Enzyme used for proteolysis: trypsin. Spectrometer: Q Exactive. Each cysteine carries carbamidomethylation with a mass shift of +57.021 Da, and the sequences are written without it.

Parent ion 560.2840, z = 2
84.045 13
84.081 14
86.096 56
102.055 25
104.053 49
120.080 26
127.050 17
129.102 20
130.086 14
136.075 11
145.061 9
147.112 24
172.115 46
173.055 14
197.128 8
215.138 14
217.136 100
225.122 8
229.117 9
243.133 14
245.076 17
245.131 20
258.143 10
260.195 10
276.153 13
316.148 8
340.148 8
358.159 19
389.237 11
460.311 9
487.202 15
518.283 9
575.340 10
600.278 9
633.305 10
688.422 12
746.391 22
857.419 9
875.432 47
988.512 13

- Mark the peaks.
  84.045 (imm. E-H2O), 84.081 (imm. K-NH3), 86.096 (imm. L/I), 102.055 (imm. E), 104.053 (imm. M), 129.102 (y1-H2O), 130.086 (y1-NH3), 147.112 (y1), 215.138 (LE-CO internal), 217.136 (a2), 225.122 (LE-H2O internal), 229.117 (LD internal), 243.133 (LE internal), 245.076 (DE internal), 245.131 (b2), 258.143 (y2-H2O), 276.153 (y2), 340.148 (ELD-H2O internal), 358.159 (ELD internal), 389.237 (y3), 487.202 (ELDE internal), 518.283 (y4), 633.305 (y5), 746.391 (y6), 857.419 (y7-H2O), 875.432 (y7), 988.512 (y8)

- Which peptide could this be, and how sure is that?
  MLELDEIEK
Posterior probability: 99%
Competing matches: none in contention